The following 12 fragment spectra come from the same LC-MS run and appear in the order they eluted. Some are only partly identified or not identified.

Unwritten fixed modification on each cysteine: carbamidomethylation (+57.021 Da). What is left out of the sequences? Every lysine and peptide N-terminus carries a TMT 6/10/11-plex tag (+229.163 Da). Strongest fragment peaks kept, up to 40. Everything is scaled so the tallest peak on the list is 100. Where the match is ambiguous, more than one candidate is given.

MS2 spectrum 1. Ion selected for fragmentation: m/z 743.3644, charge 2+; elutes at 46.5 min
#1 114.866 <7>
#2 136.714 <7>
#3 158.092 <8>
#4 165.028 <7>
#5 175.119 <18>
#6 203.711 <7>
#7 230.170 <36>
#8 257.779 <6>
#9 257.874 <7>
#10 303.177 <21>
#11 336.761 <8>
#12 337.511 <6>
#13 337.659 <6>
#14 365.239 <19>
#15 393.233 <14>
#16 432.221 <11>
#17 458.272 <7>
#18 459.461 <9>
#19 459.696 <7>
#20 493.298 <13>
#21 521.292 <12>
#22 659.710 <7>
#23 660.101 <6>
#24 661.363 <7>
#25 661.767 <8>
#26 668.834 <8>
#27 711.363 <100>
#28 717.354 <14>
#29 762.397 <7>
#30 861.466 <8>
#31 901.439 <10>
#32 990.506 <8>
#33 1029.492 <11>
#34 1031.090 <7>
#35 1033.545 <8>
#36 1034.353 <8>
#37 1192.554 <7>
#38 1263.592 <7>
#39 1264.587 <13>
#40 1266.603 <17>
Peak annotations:
175.119	y1
303.177	y3
432.221	y4
717.354	y7
393.233	b1
521.292	b2
158.092	y1-NH3
901.439	y9-CH4SO
1029.492	y10-CH4SO
762.397	b5-CH4SO
861.466	b6-CH4SO
990.506	b7-CH4SO
365.239	a1
493.298	a2
711.363	p-CH4SO++
230.170	tag ion
Ranking:
1. YQM(ox)TGVEEGAR: firm
Modified residues: oxidation on M3 | Precursor mass error: +0.7 ppm | Backbone bonds with an ion: 6 of 10 | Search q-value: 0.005 | Precursor neutral mass: 1484.714 Da

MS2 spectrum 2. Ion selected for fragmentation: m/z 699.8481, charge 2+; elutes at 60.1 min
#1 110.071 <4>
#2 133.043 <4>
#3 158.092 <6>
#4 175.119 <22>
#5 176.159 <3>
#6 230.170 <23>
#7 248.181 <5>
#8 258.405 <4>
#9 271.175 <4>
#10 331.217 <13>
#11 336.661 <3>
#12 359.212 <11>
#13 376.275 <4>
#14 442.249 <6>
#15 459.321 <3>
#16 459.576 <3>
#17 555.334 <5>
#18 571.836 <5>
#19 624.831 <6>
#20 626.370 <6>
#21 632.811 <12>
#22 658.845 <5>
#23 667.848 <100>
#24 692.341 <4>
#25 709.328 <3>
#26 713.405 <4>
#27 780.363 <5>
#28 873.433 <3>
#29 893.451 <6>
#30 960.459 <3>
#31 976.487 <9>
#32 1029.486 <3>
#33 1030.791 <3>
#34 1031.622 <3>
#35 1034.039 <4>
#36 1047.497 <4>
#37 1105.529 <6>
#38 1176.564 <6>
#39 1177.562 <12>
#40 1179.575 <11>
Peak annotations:
175.119	y1
709.328	y6
780.363	y7
893.451	y8
359.212	b1
158.092	y1-NH3
271.175	y2-NH3
976.487	y9-CH4SO
442.249	b2-CH4SO
555.334	b3-CH4SO
626.370	b4-CH4SO
713.405	b5-CH4SO
873.433	b6-CH4SO
960.459	b7-CH4SO
1047.497	b8-CH4SO
331.217	a1
667.848	p-CH4SO++
133.043	Imm-C(cam)
230.170	tag ion
Ranking:
1. EM(ox)LASCSSLR: firm
Modified residues: oxidation on M2 | Precursor mass error: -2.1 ppm | Backbone bonds with an ion: 5 of 9 | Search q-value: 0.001 | Precursor neutral mass: 1397.682 Da

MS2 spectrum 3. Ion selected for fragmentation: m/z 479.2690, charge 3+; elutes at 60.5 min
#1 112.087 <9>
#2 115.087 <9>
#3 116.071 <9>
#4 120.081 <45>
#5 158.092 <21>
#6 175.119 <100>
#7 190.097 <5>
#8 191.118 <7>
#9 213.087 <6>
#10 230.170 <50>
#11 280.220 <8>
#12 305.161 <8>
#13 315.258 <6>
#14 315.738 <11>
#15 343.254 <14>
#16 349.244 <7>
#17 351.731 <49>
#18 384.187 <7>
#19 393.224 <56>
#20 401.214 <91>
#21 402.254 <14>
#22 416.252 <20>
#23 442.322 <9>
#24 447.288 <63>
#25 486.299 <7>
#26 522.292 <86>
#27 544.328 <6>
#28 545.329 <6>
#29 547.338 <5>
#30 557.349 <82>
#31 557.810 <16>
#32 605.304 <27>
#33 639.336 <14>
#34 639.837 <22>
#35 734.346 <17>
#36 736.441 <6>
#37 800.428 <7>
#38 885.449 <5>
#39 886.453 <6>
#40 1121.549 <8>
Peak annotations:
175.119	y1
393.224	y3
605.304	y5
734.346	y6
351.731	b2++
416.252	b3++
522.292	b5++
557.810	b6++
158.092	y1-NH3
305.161	y2-NH3
213.087	internal PD
112.087	Imm-R-NH3
120.081	Imm-F
230.170	tag ion
Ranking:
1. KDEPDAFR: firm
Modified residues: only the fixed ones | Precursor mass error: -1.5 ppm | Backbone bonds with an ion: 5 of 7 | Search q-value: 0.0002 | Precursor neutral mass: 1434.785 Da

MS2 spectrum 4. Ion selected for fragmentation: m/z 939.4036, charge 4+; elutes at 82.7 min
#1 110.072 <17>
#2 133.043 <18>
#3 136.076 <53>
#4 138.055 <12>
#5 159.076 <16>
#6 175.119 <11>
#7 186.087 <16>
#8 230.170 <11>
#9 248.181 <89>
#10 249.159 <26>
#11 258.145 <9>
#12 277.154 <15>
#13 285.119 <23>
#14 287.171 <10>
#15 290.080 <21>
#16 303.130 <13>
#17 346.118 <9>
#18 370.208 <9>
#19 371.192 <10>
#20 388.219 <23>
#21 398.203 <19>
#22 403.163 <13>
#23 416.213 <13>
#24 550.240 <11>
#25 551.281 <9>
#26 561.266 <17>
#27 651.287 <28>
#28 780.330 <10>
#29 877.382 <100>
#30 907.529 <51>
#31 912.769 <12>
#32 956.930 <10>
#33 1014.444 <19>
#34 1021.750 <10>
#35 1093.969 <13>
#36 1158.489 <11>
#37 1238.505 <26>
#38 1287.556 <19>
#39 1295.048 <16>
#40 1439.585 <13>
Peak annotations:
175.119	y1
550.240	y5
651.287	y6
780.330	y7
877.382	y8
1014.444	y9
1287.556	y11
258.145	internal SGL
346.118	internal GQC
403.163	internal CEL
110.072	Imm-H
133.043	Imm-C(cam)
136.076	Imm-Y
230.170	tag ion
Ranking:
1. TGSGLYLGQCELCECNGHSDLCHPETGACSR: tentative
Precursor neutral mass: 3753.585 Da

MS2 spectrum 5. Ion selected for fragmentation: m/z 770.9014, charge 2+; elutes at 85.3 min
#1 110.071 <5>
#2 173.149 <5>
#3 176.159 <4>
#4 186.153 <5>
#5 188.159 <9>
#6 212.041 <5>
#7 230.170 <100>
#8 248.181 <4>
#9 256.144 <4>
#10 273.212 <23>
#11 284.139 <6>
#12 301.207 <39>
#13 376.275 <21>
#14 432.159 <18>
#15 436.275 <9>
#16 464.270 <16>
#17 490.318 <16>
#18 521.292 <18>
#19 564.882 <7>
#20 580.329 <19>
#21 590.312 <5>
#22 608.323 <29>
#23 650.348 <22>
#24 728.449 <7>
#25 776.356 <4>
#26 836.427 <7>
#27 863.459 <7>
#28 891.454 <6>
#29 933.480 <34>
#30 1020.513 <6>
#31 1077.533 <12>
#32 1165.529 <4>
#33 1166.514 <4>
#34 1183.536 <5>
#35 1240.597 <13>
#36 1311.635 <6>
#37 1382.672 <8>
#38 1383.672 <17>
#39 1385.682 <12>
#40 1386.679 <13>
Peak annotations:
376.275	y1
490.318	y2
650.348	y3
836.427	y4
933.480	y5
1020.513	y6
1077.533	y7
1240.597	y8
301.207	b1
464.270	b2
521.292	b3
608.323	b4
891.454	b6
1165.529	b8
590.312	b4-H2O
273.212	a1
436.275	a2
580.329	a4
863.459	a6
256.144	internal PW-CO
284.139	internal PW
230.170	tag ion
Ranking:
1. AYGSPWCNK: firm
Modified residues: only the fixed ones | Precursor mass error: -1.8 ppm | Backbone bonds with an ion: 8 of 8 | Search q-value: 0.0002 | Precursor neutral mass: 1539.788 Da

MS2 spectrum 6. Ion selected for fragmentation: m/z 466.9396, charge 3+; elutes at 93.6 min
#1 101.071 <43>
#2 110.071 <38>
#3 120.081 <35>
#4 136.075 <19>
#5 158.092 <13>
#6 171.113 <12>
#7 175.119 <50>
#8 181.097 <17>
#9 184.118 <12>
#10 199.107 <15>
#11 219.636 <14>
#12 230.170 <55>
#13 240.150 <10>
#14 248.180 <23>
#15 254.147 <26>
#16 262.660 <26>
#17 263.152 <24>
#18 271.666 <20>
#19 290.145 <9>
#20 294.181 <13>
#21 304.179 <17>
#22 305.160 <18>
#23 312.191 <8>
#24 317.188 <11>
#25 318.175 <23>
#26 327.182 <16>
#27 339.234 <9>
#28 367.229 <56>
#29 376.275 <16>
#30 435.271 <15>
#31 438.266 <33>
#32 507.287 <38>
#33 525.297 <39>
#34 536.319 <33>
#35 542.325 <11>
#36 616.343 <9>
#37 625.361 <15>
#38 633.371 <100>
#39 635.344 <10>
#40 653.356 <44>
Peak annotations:
175.119	y1
435.271	y3
536.319	y4
633.371	y5
317.188	y5++
367.229	b1
184.118	b1++
438.266	b2
219.636	b2++
525.297	b3
263.152	b3++
653.356	b4
327.182	b4++
158.092	y1-NH3
304.179	y2-H2O
305.160	y2-NH3
616.343	y5-NH3
507.287	b3-H2O
254.147	b3-H2O++
635.344	b4-H2O
318.175	b4-H2O++
339.234	a1
625.361	a4
171.113	internal PT-CO
181.097	internal PT-H2O
199.107	internal PT
294.181	internal LPT-H2O
312.191	internal LPT
101.071	Imm-Q
110.071	Imm-H
120.081	Imm-F
230.170	tag ion
Ranking:
1. HASQLPTLFR: firm
Modified residues: only the fixed ones | Precursor mass error: -0.9 ppm | Backbone bonds with an ion: 8 of 9 | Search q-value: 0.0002 | Precursor neutral mass: 1397.797 Da

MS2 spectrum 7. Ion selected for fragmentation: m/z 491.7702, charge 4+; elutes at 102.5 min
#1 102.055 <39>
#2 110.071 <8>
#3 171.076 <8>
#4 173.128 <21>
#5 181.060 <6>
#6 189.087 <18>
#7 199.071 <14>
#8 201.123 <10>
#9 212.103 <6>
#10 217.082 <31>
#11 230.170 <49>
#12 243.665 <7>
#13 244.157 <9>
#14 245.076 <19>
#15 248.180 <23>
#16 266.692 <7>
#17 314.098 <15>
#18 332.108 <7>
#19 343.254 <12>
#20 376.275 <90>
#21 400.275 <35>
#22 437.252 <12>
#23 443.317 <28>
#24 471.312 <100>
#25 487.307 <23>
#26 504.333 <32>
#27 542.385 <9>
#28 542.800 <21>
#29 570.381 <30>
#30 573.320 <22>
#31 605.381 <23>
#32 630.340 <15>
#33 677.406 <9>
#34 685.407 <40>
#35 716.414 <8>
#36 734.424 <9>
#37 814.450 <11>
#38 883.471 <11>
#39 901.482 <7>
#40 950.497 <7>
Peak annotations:
376.275	y1
504.333	y2
605.381	y3
734.424	y4
950.497	y6
343.254	b1
400.275	b2
471.312	b3
570.381	b4
685.407	b5
814.450	b6
901.482	b7
487.307	y2-NH3
244.157	y2-NH3++
716.414	y4-H2O
883.471	b7-H2O
443.317	a3
542.385	a4
173.128	internal SL-CO
189.087	internal ES-CO
199.071	internal ES-H2O
201.123	internal SL
217.082	internal ES
245.076	internal DE
314.098	internal DES-H2O
332.108	internal DES
102.055	Imm-E
230.170	tag ion
Ranking:
1. LGAVDESLSEETQK: firm
Modified residues: only the fixed ones | Precursor mass error: +0.1 ppm | Backbone bonds with an ion: 12 of 13 | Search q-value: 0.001 | Precursor neutral mass: 1963.052 Da

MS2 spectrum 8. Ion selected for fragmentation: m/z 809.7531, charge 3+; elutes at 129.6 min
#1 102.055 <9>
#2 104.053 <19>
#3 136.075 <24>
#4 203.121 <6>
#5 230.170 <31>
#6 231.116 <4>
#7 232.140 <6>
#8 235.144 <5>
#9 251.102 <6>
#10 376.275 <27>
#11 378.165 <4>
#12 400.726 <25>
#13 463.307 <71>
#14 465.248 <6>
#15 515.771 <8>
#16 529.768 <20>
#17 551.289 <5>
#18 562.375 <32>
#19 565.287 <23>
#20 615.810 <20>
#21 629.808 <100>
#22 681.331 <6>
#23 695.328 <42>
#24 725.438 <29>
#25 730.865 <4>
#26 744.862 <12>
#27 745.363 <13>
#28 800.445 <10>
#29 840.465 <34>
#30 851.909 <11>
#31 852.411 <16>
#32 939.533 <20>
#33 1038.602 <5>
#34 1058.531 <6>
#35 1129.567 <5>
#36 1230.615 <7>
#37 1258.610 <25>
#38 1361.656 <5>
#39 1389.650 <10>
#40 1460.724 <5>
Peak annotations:
376.275	y1
463.307	y2
562.375	y3
725.438	y4
840.465	y5
939.533	y6
1038.602	y7
800.445	b5
400.726	b5++
465.248	b6++
1058.531	b7
529.768	b7++
1129.567	b8
565.287	b8++
1258.610	b9
629.808	b9++
1389.650	b10
695.328	b10++
744.862	b11++
851.909	b13++
1230.615	a9
1361.656	a10
203.121	internal MV-CO
231.116	internal MV
378.165	internal VDY
102.055	Imm-E
104.053	Imm-M
136.075	Imm-Y
230.170	tag ion
745.363	b11++ iso1
852.411	b13++ iso1
Ranking:
1. LRGEDEEAEMVVDYVSK: firm
Modified residues: only the fixed ones | Precursor mass error: -1.2 ppm | Backbone bonds with an ion: 12 of 16 | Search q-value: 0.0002 | Precursor neutral mass: 2426.237 Da

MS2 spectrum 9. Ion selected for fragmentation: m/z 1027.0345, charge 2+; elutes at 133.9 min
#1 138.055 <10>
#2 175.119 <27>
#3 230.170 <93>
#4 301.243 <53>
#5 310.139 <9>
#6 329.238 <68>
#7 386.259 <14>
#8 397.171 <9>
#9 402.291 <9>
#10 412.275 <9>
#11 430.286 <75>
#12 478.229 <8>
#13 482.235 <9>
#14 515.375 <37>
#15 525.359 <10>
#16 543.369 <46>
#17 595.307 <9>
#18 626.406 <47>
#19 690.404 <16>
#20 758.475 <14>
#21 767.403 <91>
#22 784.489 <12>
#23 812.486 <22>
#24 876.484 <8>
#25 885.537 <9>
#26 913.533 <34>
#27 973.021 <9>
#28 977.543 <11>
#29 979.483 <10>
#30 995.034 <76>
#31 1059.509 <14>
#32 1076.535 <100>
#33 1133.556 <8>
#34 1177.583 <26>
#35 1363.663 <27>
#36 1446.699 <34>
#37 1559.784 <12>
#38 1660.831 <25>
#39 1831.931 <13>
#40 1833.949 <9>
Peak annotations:
175.119	y1
482.235	y4
767.403	y7
979.483	y9
1076.535	y10
1177.583	y11
1363.663	y12
329.238	b1
430.286	b2
543.369	b3
690.404	b4
876.484	b5
1059.509	y10-NH3
1446.699	y13-CH4SO
1559.784	y14-CH4SO
1660.831	y15-CH4SO
412.275	b2-H2O
525.359	b3-H2O
626.406	b4-CH4SO
812.486	b5-CH4SO
913.533	b6-CH4SO
301.243	a1
402.291	a2
515.375	a3
995.034	p-CH4SO++
310.139	internal PPD
397.171	internal PPDS
595.307	internal PPDSVV
230.170	tag ion
Ranking:
1. VTIM(ox)WTPPDSVVSGYR: firm
Modified residues: oxidation on M4 | Precursor mass error: -0.4 ppm | Backbone bonds with an ion: 10 of 15 | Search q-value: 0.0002 | Precursor neutral mass: 2052.054 Da

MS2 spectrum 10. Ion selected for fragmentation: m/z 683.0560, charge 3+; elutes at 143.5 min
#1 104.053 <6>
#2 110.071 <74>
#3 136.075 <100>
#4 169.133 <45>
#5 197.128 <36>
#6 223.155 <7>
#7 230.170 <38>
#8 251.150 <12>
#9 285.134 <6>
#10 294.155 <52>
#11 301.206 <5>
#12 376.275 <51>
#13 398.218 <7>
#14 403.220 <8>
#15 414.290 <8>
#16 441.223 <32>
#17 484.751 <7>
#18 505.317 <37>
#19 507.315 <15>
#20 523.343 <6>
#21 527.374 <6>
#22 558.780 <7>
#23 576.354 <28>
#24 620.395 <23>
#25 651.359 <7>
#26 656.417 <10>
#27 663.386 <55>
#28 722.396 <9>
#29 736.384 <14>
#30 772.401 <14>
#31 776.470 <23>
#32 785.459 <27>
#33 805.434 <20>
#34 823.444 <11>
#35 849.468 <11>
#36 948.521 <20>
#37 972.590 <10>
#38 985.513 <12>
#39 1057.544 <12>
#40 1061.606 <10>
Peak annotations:
376.275	y1
523.343	y2
620.395	y3
772.401	b5
985.513	b7
104.053	Imm-M
230.170	tag ion
Ranking:
1. ELGENVNMVLVPFK: fair
Precursor neutral mass: 2046.146 Da

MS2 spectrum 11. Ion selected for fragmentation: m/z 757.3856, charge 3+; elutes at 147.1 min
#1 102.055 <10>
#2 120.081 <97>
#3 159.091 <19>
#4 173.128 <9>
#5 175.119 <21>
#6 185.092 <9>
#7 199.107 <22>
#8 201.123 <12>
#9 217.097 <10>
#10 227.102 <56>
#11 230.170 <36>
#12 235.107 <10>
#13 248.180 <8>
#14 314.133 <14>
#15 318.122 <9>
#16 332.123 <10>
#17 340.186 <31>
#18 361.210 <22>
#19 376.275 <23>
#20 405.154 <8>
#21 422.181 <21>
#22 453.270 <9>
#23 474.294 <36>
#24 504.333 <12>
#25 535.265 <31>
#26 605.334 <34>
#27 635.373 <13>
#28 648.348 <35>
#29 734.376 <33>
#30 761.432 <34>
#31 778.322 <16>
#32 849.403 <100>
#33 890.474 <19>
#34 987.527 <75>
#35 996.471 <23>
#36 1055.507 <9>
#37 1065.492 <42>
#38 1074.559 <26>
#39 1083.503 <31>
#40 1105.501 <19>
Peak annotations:
175.119	y1
422.181	y3
535.265	y4
648.348	y5
761.432	y6
890.474	y7
987.527	y8
1074.559	y9
361.210	b1
474.294	b2
605.334	b3
734.376	b4
849.403	b5
996.471	b6
1083.503	b7
318.122	y2-NH3
405.154	y3-NH3
1065.492	b7-H2O
1055.507	a7
173.128	internal SL-CO
185.092	internal SP
199.107	internal PE-CO
201.123	internal SL
217.097	internal FS-H2O
227.102	internal PE
235.107	internal FS
314.133	internal SPE
340.186	internal PEI
453.270	internal PEII
102.055	Imm-E
120.081	Imm-F
230.170	tag ion
Ranking:
1. MLMEDFSLSPEIILSCR: firm
Modified residues: only the fixed ones | Precursor mass error: -0.4 ppm | Backbone bonds with an ion: 15 of 16 | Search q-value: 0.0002 | Precursor neutral mass: 2269.135 Da

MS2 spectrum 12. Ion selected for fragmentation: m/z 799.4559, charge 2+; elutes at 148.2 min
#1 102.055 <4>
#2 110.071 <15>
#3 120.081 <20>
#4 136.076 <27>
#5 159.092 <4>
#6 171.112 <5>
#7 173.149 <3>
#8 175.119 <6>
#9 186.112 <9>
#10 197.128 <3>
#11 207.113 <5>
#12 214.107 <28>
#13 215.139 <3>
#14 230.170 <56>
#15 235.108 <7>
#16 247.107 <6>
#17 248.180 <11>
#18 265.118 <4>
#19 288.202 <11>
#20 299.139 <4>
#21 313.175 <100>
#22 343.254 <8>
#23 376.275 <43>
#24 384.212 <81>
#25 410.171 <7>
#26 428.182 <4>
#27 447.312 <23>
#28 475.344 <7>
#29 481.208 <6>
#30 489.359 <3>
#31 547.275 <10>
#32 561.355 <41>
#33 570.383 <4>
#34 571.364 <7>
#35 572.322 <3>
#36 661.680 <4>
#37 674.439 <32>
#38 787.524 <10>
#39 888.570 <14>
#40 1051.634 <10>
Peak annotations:
175.119	y1
288.202	y2
343.254	b1
571.364	b3
102.055	Imm-E
159.092	Imm-W
230.170	tag ion
Ranking:
1. LLDLVEPWDLR: tentative
Precursor neutral mass: 1596.897 Da

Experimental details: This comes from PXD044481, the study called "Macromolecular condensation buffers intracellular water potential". The sample was obtained from Mus musculus. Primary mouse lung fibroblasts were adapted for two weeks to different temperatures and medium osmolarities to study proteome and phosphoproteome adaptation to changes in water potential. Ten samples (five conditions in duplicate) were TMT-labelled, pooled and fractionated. Conditions of this sample: material: primary lung fibroblasts; tmt channels: control, hypoosmotic, hyperosmotic, low temperature, high temperature (duplicates) mixed in one run. Peptides were generated by digestion with trypsin. Tandem mass spectra were obtained on Q Exactive by means of HCD fragmentation.